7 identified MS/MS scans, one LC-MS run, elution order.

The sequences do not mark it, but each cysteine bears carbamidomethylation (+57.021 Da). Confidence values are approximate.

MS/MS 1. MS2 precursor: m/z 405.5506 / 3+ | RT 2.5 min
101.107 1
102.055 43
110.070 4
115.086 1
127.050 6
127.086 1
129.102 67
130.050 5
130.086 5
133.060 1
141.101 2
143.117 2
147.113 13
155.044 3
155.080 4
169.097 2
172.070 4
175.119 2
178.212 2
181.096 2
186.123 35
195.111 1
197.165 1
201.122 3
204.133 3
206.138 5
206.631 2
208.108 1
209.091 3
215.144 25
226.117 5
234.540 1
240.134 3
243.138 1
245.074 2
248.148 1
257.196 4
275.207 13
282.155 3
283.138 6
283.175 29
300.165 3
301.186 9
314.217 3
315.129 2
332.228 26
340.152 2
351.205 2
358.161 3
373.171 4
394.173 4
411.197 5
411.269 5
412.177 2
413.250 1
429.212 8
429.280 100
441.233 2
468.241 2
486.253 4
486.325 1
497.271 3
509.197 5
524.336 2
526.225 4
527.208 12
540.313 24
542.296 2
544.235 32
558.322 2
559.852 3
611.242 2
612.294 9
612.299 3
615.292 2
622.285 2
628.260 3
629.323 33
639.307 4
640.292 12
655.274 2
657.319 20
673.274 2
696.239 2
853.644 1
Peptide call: GNKEDLEPGKK 99%
Peak assignments:
- 101.11: K immonium
- 102.06: E immonium
- 127.09: PG-CO internal
- 129.10: y(1)-H2O
- 130.09: y(1)-NH3
- 147.11: y(1)
- 155.04: b(2)-NH3
- 155.08: PG internal
- 172.07: b(2)
- 186.12: GK internal
- 206.63: y(4)-NH3²⁺
- 215.14: y(4)²⁺
- 245.07: ED internal
- 257.20: y(2)-H2O
- 275.21: y(2)
- 282.16: b(3)-H2O
- 283.14: b(3)-NH3
- 283.18: PGK internal
- 300.17: b(3)
- 314.22: y(3)-H2O
- 332.23: y(3)
- 340.15: EDL-H2O internal
- 358.16: EDL internal
- 373.17: KED internal
- 411.20: b(4)-H2O
- 411.27: y(4)-H2O
- 412.18: b(4)-NH3
- 429.21: b(4)
- 429.28: y(4)
- 486.25: KEDL internal
- 526.23: b(5)-H2O
- 527.21: b(5)-NH3
- 540.31: y(5)-H2O
- 544.24: b(5)
- 558.32: y(5)
- 629.32: a(6)
- 639.31: b(6)-H2O
- 640.29: b(6)-NH3
- 657.32: b(6)

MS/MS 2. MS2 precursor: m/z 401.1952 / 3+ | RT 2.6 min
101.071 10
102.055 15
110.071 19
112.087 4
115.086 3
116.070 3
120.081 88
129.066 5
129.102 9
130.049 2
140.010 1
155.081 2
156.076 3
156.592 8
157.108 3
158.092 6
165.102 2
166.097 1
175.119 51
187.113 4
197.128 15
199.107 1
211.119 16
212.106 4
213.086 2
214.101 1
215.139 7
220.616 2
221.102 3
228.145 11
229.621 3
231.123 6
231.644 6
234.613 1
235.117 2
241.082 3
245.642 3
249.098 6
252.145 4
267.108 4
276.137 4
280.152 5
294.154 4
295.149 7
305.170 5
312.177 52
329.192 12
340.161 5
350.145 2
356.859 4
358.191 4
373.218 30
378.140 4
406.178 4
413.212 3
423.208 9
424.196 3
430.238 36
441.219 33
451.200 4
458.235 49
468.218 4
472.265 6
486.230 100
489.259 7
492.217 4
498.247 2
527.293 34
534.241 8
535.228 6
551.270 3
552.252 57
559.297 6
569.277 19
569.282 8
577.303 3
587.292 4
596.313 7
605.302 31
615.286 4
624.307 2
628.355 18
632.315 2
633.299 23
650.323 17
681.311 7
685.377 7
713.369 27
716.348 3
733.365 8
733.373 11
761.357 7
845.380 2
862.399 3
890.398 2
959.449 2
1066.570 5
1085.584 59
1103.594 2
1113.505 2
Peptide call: AREEFQEHR 99%
Peak assignments:
- 101.07: Q immonium
- 102.06: E immonium
- 110.07: H immonium
- 112.09: R-NH3 immonium
- 120.08: F immonium
- 156.59: y(2)²⁺
- 157.11: y(1)-H2O
- 158.09: y(1)-NH3
- 175.12: y(1)
- 211.12: b(2)-NH3
- 212.11: y(3)-H2O²⁺
- 228.15: b(2)
- 234.61: b(4)-H2O²⁺
- 249.10: EH-H2O internal
- 267.11: EH internal
- 276.14: y(4)-H2O²⁺
- 295.15: y(2)-NH3
- 312.18: y(2)
- 329.19: a(3)
- 340.16: b(3)-NH3
- 423.21: y(3)-H2O
- 424.20: y(3)-NH3
- 441.22: y(3)
- 458.24: a(4)
- 468.22: b(4)-H2O
- 486.23: b(4)
- 551.27: y(4)-H2O
- 552.25: y(4)-NH3
- 569.28: y(4)
- 605.30: a(5)
- 615.29: b(5)-H2O
- 633.30: b(5)
- 716.35: y(5)
- 733.37: a(6)
- 761.36: b(6)
- 862.40: a(7)
- 890.40: b(7)
- 1113.51: y(8)-NH3

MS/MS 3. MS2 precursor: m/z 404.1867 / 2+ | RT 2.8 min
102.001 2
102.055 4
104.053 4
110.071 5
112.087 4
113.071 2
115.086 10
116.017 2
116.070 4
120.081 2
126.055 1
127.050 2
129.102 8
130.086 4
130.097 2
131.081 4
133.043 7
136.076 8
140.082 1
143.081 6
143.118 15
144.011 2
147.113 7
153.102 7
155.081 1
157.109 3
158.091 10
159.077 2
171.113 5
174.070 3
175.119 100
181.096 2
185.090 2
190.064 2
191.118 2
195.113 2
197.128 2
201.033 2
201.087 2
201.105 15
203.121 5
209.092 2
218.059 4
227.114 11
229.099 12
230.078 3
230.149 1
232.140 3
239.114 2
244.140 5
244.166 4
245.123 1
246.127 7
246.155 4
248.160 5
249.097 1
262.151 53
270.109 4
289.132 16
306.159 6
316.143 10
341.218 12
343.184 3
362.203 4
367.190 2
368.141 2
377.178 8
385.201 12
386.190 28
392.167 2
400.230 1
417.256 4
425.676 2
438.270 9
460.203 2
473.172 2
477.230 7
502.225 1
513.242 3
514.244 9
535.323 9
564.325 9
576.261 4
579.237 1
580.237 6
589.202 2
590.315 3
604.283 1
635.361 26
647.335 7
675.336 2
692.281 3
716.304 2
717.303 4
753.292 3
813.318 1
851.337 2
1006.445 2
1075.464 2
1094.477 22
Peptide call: CGLDNTK 90%
Peak assignments:
- 129.10: y(1)-H2O
- 130.09: y(1)-NH3
- 133.04: a(1)
- 147.11: y(1)
- 190.06: a(2)
- 218.06: b(2)
- 230.15: y(2)-H2O
- 248.16: y(2)
- 362.20: y(3)
- 460.20: y(4)-NH3
- 477.23: y(4)
- 590.32: y(5)
- 647.34: y(6)

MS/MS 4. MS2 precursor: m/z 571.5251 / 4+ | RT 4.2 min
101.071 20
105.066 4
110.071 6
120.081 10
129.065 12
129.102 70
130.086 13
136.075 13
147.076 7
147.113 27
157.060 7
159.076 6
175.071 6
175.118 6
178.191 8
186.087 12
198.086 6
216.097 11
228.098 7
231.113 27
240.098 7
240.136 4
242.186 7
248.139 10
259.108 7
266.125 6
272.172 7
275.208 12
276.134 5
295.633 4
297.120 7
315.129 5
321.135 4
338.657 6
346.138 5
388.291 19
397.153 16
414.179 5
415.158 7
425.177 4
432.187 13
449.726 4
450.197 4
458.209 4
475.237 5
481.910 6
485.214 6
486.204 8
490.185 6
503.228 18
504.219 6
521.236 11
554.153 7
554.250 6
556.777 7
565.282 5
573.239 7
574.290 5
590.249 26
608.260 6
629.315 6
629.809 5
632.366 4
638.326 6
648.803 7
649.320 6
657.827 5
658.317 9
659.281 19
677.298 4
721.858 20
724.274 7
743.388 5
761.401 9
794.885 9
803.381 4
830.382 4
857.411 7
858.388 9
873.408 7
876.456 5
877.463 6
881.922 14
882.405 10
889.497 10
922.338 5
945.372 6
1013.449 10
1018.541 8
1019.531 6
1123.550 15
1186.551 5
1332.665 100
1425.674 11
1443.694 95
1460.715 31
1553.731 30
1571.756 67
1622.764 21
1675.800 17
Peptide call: QFSSASSQQGQEEKEEDLKK 99%
Peak assignments:
- 101.07: a(1)
- 120.08: F immonium
- 129.10: y(1)-H2O
- 130.09: y(1)-NH3
- 147.08: SS-CO internal
- 147.11: y(1)
- 157.06: SS-H2O internal
- 159.08: SA internal
- 175.07: SS internal
- 186.09: QG internal
- 198.09: SQ-H2O internal
- 216.10: SQ internal
- 242.19: LK internal
- 248.14: a(2)
- 259.11: b(2)-NH3
- 275.21: y(2)
- 276.13: b(2)
- 297.12: GQE-H2O internal
- 315.13: GQE internal
- 346.14: b(3)-NH3
- 388.29: y(3)
- 432.19: b(4)-H2O
- 450.20: b(4)
- 503.23: b(5)-H2O
- 521.24: b(5)
- 565.28: y(9)-H2O²⁺
- 574.29: y(9)²⁺
- 590.25: b(6)-H2O
- 608.26: b(6)
- 629.32: y(10)-H2O²⁺
- 629.81: y(10)-NH3²⁺
- 632.37: y(5)
- 638.33: y(10)²⁺
- 657.83: y(11)-H2O²⁺
- 658.32: y(11)-NH3²⁺
- 677.30: b(7)-H2O
- 721.86: y(12)-H2O²⁺
- 743.39: y(6)-H2O
- 761.40: y(6)
- 794.89: y(13)²⁺
- 873.41: y(15)-NH3²⁺
- 881.92: y(15)²⁺
- 889.50: y(7)
- 1018.54: y(8)
- 1332.67: y(11)
- 1443.69: y(12)-NH3
- 1460.72: y(12)
- 1571.76: y(13)-NH3
- 1675.80: y(14)

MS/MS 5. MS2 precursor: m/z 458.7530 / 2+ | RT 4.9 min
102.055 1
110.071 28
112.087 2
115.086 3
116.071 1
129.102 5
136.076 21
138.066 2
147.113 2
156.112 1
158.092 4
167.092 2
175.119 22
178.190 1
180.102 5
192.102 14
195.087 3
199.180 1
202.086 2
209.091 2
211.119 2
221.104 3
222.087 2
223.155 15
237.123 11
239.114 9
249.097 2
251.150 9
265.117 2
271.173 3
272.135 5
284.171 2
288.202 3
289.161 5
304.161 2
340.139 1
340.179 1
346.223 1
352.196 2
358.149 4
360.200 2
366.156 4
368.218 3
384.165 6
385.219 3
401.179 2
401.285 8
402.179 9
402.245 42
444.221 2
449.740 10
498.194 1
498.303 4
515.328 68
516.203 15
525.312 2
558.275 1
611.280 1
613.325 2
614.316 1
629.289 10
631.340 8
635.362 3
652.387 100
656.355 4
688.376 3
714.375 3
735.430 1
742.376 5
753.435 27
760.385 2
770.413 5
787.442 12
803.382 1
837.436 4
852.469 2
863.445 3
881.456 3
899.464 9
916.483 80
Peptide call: YTHILNR 99%
Peak assignments:
- 110.07: H immonium
- 112.09: R-NH3 immonium
- 136.08: Y immonium
- 158.09: y(1)-NH3
- 175.12: y(1)
- 211.12: TH-CO internal
- 221.10: TH-H2O internal
- 223.16: HI-CO internal
- 237.12: a(2)
- 239.11: TH internal
- 251.15: HI internal
- 265.12: b(2)
- 272.14: y(2)-NH3
- 289.16: y(2)
- 352.20: THI internal
- 368.22: y(6)-H2O²⁺
- 384.17: b(3)-H2O
- 385.22: y(3)-NH3
- 402.18: b(3)
- 402.25: y(3)
- 498.30: y(4)-NH3
- 515.33: y(4)
- 635.36: y(5)-NH3
- 652.39: y(5)
- 735.43: y(6)-H2O
- 753.44: y(6)
Likely interfering peptide: ERDDILR [z=2] - y(2) 288.20, b(3) 401.18, y(3) 401.29, b(4) 516.20, b(5) 629.29, y(5) 631.34, b(6) 742.38, y(6) 787.44

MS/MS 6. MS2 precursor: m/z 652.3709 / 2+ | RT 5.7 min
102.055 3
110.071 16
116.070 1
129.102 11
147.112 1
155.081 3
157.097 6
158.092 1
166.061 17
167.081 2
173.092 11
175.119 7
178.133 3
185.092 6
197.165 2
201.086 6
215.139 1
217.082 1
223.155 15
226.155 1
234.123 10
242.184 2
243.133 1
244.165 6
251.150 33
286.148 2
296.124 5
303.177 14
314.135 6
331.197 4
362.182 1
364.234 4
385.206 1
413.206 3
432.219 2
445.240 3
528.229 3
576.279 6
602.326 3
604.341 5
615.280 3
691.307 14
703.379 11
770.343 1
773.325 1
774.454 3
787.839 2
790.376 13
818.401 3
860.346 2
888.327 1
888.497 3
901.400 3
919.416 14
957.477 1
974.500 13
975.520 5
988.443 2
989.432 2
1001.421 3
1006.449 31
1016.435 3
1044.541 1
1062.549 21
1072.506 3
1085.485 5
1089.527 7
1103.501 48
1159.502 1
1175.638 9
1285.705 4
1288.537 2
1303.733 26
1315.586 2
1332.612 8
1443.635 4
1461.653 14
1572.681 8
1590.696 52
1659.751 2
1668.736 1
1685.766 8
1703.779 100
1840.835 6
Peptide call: KLSSNAVSQITR 90%
Peak assignments:
- 158.09: y(1)-NH3
- 175.12: y(1)
- 242.18: b(2)
- 604.34: y(5)
- 774.45: y(7)
- 888.50: y(8)
- 975.52: y(9)
- 1044.54: y(10)-H2O
- 1062.55: y(10)
- 1175.64: y(11)
- 1303.73: precursor

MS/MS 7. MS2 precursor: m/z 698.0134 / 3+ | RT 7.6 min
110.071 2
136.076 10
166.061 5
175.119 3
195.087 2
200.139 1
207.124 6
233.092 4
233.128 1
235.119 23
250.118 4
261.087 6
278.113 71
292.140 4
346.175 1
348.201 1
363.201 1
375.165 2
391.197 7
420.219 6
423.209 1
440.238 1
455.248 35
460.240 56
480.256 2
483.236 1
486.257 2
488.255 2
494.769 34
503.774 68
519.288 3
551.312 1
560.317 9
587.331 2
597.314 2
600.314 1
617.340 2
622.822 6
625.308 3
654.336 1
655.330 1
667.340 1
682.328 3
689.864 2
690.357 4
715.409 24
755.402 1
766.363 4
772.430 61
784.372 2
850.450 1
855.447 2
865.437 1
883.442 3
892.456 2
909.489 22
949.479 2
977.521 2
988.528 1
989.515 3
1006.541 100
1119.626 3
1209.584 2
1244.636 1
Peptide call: ERHPYTVPYGPQGVYSNK 90%
Peak assignments:
- 110.07: H immonium
- 136.08: Y immonium
- 423.21: b(3)
- 667.34: y(6)
- 766.36: b(6)-H2O
- 784.37: b(6)
- 855.45: a(7)
- 865.44: b(7)-H2O
- 883.44: b(7)
- 892.46: y(8)
- 949.48: y(9)
- 1209.58: y(11)

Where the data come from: Protease used: trypsin. Run on Orbitrap Fusion Lumos.